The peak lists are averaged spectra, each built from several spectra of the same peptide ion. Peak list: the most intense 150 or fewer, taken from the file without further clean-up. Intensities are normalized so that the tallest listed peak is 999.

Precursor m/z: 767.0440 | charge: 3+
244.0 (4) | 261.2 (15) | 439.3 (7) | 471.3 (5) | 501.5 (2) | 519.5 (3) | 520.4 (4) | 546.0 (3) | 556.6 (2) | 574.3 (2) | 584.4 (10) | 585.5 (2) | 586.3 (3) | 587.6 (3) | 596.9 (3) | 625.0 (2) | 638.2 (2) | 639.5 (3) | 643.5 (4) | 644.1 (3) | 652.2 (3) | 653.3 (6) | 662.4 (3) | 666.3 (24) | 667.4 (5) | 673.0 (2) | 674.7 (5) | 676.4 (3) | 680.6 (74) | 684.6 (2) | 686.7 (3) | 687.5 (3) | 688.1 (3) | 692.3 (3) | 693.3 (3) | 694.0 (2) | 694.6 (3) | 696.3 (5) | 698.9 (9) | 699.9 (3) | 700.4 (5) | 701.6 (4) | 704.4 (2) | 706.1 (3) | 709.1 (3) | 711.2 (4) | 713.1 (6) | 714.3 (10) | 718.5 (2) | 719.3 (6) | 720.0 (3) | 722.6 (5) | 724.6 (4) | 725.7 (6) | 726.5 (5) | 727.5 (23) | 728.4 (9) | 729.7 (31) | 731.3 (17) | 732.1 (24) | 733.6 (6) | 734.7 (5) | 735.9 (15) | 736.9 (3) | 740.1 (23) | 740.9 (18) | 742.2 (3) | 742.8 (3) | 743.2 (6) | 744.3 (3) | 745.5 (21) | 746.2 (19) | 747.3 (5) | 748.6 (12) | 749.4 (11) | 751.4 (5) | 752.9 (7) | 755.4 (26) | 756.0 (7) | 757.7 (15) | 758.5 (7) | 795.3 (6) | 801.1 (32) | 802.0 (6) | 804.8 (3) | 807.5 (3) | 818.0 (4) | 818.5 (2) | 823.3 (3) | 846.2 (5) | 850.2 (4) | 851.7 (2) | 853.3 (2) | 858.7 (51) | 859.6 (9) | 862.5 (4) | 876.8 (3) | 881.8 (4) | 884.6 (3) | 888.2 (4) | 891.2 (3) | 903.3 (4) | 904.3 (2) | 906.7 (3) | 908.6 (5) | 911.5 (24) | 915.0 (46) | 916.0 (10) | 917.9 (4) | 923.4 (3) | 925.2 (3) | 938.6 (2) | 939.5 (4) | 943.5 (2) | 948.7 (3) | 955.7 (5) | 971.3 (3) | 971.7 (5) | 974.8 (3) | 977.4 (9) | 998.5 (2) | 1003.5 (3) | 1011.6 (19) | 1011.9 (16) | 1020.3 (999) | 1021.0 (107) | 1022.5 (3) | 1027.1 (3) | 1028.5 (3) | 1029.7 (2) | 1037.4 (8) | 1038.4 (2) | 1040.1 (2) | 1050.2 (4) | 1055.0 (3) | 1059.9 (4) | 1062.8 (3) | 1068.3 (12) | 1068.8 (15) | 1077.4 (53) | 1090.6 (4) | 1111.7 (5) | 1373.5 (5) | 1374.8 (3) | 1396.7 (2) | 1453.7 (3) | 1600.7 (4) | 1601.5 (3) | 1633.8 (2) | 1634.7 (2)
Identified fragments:
y6	666.3
y13++	727.5
y14++ +F	801.1
y15++ +D	858.7
y16++ +I	915.0
y18++ +PL	1020.3
y19+++ +M[Oxidation]	729.7
y6 isotope	667.4
Call: IM[Oxidation]PLIDFGPYVNQEPGAHER
Probability correct: 90%
PTMs: oxidation on M2
Molecular formula: C103H155N27O31S
Monoisotopic mass: 2298.1103 Da
Backbone bonds with an ion: 7 of 19
From protein: Sexual differentiation process protein isp7 (isp7, P40902)
Organism: Schizosaccharomyces pombe
Order not shown by the fragments: P3-L4, G8-E14, P15-R20

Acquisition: Sample source (organism): Schizosaccharomyces pombe. Note that fragmentation was by CID. Fragment tolerance: 0.5 m/z.